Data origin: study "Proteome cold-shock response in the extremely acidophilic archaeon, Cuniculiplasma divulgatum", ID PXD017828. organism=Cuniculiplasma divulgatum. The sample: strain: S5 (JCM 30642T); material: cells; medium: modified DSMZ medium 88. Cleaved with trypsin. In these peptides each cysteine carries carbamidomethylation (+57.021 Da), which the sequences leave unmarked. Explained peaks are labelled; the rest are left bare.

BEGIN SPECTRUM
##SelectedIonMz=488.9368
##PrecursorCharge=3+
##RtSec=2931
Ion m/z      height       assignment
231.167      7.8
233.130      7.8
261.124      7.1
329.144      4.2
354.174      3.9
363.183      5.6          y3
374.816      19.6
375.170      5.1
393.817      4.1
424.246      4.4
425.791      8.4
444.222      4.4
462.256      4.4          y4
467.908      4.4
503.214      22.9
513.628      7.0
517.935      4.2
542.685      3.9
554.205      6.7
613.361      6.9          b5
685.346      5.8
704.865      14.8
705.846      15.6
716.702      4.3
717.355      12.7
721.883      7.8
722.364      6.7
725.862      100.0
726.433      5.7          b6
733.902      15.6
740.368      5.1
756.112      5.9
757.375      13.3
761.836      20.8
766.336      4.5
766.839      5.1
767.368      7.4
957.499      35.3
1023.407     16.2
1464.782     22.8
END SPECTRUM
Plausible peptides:
* IKEIEIYNVSEK | fairly high
Mods: none | Monoisotopic mass: 1463.7872 Da | Mass error: +1.0 ppm | From protein: Mandelate racemase subfamily of enolase superfamily enzyme (CPM_1948, A0A1N5WW01) | Position in protein: 5-16 | Taxon: Cuniculiplasma divulgatum | Observed mass: 1463.789 Da | Order not shown by the fragments: I1-E5, Y7-N8, S10-K12